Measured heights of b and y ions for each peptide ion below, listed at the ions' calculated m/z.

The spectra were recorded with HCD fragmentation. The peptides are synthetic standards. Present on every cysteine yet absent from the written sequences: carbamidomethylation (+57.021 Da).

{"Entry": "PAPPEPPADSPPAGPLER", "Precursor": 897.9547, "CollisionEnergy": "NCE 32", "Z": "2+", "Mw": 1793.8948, "peak_mz": [169.0972, 175.1190, 266.1499, 304.1616, 363.2027, 492.2453, 514.2984, 571.3198, 589.2980, 603.8093, 642.3569, 652.3357, 716.8570, 739.4097, 765.3834, 813.9097, 836.4625, 849.4283, 923.4945, 959.4469, 1038.5215, 1056.4996, 1109.5586, 1206.6113, 1303.6641, 1432.7067, 1529.7594, 1626.8123], "intensity": [0.051, 0.019, 0.018, 0.004, 0.005, 0.023, 0.006, 0.012, 0.009, 0.034, 0.004, 0.487, 0.003, 0.025, 0.024, 1.000, 0.080, 0.004, 0.190, 0.004, 0.029, 0.006, 0.019, 0.078, 0.279, 0.030, 0.098, 0.005], "assignment": ["b2", "y1", "b3", "y2", "b4", "b5", "y4", "y5", "b6", "y12²⁺", "y6", "y13²⁺", "y14²⁺", "y7", "y15²⁺", "y16²⁺", "y8", "y17²⁺", "y9", "b10", "y10", "b11", "y11", "y12", "y13", "y14", "y15", "y16"]}

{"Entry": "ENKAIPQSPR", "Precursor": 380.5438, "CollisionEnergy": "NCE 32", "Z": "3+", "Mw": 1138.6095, "peak_mz": [136.5895, 175.1190, 244.0928, 272.1717, 292.6612, 359.2037, 372.1878, 443.2249, 487.2623, 556.3090, 584.3151, 653.3617, 697.3992, 768.4363], "intensity": [0.020, 0.316, 0.028, 0.337, 0.473, 0.928, 0.086, 0.425, 0.832, 0.103, 1.000, 0.011, 0.027, 0.034], "assignment": ["y2²⁺", "y1", "b2", "y2", "y5²⁺", "y3", "b3", "b4", "y4", "b5", "y5", "b6", "y6", "y7"]}

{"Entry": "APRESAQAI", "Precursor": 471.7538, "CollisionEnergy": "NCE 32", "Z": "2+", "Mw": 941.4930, "peak_mz": [132.1019, 169.0972, 203.1390, 271.1401, 306.6586, 325.1983, 331.1976, 370.6879, 406.2065, 436.2352, 454.2408, 541.2729, 612.3100, 740.3686, 774.4105, 811.4057, 871.4632], "intensity": [0.482, 0.010, 0.372, 0.035, 0.075, 0.034, 0.006, 0.197, 0.036, 0.007, 0.030, 0.161, 0.545, 1.000, 0.012, 0.416, 0.016], "assignment": ["y1", "b2", "y2", "b5²⁺", "b6²⁺", "b3", "y3", "b7²⁺", "b8²⁺", "y8²⁺", "b4", "b5", "b6", "b7", "y7", "b8", "y8"]}